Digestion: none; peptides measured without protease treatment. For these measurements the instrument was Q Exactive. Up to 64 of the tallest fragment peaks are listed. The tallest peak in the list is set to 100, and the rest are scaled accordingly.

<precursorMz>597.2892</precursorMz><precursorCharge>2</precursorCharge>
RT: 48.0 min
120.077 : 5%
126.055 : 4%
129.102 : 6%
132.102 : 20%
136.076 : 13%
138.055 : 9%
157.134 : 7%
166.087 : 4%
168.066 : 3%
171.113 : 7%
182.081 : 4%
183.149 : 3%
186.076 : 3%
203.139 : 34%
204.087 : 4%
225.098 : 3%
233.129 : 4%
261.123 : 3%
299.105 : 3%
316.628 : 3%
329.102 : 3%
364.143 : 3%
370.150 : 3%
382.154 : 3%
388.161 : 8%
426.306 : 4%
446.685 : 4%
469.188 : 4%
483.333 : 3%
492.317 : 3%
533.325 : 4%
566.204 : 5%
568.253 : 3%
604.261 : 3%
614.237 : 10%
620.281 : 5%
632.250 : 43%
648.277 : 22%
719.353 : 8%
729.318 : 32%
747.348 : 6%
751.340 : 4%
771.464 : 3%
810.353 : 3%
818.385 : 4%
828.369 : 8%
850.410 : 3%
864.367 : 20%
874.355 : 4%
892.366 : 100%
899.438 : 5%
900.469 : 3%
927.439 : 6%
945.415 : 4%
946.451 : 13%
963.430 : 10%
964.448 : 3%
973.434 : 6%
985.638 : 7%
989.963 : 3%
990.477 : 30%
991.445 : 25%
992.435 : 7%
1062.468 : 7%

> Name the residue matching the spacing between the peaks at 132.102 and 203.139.
It works out to 71.037, which fits alanine (A) (residue mass 71.037).

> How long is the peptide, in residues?
10 amino acid residues.

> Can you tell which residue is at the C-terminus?
Leucine or isoleucine [L/I].

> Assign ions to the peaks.
892.366 b7
632.250 b5
203.139 y2
991.445 b8
132.102 y1
864.367 a7
136.076 imm(Y)
614.237 b5-H2O
828.369 b7-CH4SO
388.161 int HSY
171.113 int VA
1062.468 b9
927.439 b8-CH4SO
973.434 b8-H2O
874.355 b7-H2O
233.129 int YP-CO
469.188 b4
446.685 b7(2+)
568.253 b5-CH4SO
382.154 b3
261.123 int YP
225.098 int HS
316.628 b5(2+)
370.150 int HSY-H2O
364.143 b3-H2O

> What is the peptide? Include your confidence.
* M[Oxidation]PHSYPYVAL 0.99

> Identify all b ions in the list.
b3, b4, b5, b7, b8 and b9.

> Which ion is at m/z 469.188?
m/z 469.188 = b4; the first 4 residues (MPHS), charge 1+.